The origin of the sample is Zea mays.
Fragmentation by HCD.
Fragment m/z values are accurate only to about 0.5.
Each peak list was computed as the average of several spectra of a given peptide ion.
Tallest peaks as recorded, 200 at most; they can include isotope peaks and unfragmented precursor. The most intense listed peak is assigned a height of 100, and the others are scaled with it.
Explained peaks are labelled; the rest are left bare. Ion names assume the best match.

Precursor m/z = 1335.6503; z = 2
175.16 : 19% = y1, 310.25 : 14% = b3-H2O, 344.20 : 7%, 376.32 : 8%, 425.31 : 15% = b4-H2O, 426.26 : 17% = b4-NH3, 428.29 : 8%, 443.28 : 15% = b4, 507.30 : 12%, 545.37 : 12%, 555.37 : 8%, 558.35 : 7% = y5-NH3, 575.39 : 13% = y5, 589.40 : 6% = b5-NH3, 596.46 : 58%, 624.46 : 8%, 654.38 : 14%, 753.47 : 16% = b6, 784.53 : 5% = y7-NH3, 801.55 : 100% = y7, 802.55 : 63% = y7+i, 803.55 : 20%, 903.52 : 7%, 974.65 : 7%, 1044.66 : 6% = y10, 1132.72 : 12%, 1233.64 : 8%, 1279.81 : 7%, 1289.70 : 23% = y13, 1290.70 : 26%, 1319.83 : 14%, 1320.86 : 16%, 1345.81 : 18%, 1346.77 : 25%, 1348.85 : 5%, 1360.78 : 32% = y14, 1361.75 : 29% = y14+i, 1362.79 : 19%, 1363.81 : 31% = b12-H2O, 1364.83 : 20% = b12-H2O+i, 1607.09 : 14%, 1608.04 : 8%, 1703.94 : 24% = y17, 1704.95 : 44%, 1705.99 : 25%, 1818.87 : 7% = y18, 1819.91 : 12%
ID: EVVDYFVDPFVAGTSAGDPESLSIR
Estimated probability: 90%
Elemental formula: C120H180N28O41; Calculated monoisotopic mass: 2669.2861 Da; Matched intensity: 52%; Cleavages seen: 10 of 24; Order taken from the database: E1-D4, Y5-F6, P9-V11, G13-S15, A16-D18, P19-E20, S21-I24